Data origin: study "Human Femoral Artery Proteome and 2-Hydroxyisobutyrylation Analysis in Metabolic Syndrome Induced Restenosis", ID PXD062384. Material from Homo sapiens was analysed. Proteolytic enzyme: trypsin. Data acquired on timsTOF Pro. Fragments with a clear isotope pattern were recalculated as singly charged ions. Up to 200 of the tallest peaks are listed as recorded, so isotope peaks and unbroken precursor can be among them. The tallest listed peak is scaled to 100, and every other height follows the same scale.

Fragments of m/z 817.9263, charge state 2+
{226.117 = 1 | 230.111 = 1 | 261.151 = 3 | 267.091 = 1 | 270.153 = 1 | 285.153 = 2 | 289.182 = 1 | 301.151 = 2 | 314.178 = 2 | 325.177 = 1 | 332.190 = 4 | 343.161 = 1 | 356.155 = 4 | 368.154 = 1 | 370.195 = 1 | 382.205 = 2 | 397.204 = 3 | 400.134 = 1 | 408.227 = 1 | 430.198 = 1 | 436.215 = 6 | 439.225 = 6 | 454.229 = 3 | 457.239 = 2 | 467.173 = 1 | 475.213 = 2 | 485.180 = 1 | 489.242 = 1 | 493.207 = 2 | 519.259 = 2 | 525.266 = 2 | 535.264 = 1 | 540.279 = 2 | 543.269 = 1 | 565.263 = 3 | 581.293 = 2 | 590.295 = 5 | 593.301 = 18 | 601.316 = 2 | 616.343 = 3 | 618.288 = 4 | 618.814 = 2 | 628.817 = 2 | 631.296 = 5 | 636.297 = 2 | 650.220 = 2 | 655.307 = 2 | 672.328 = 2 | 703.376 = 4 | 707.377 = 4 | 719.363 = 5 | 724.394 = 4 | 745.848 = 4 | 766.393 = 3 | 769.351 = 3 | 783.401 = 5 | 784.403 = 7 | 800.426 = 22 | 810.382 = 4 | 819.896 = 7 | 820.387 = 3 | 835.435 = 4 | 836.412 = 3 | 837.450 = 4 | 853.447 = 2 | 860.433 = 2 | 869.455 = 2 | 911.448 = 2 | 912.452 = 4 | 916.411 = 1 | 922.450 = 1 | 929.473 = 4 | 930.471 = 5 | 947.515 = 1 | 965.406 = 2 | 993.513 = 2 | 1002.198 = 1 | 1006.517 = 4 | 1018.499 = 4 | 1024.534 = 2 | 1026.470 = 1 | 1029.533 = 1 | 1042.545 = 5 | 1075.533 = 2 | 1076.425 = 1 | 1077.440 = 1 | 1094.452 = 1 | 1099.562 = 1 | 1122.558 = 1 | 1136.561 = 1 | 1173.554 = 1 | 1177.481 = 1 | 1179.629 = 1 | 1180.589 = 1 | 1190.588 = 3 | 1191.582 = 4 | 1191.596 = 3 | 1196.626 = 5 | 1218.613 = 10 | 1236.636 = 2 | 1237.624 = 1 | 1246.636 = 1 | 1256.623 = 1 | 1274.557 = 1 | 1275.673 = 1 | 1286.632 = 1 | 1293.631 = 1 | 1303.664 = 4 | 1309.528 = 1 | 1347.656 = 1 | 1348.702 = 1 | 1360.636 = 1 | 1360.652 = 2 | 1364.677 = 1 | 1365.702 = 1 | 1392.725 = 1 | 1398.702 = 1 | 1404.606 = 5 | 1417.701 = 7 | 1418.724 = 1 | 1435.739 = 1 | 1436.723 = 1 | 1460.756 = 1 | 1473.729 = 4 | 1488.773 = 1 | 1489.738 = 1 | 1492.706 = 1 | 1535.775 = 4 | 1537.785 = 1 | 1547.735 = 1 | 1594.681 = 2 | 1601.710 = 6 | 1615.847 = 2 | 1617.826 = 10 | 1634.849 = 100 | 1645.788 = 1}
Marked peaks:
261.151 y2
332.190 y3
616.343 y6
703.376 y7
800.426 y8
929.473 y9
1042.545 y10
1099.562 y11
1196.626 y12
1535.775 y16
382.205 b4
439.225 b5
593.301 b7
835.435 b9
1190.588 b13
1303.664 b14
783.401 y8-17
911.448 y9-18
912.452 y9-17
1024.534 y10-18
590.295 y12-17^2
1236.636 y13-17
618.814 y13-17^2
1364.677 y14-17
1435.739 y15-17
519.259 b6-17
1173.554 b13-17
1286.632 b14-17
1275.673 a14
1634.849 precursor
285.153 int(GNI)
356.155 int(PSGN)
540.279 int(PSGNIA)
581.293 int(PGLEPS)
1191.582 b13 M+1
1191.596 b13 M+1
Interpretation: VT[Dehydrated]AQGPGLEPSGNIANK (85%) / something unlisted (15%)
Formula: C70H115N21O24; Matched intensity: 52%; Source protein: Filamin-A (FLNA, P21333); Organism: Homo sapiens; Neutral mass: 1633.838 Da; Order not fixed by the main ion series: T2-Q4, G12-N13, N16-K17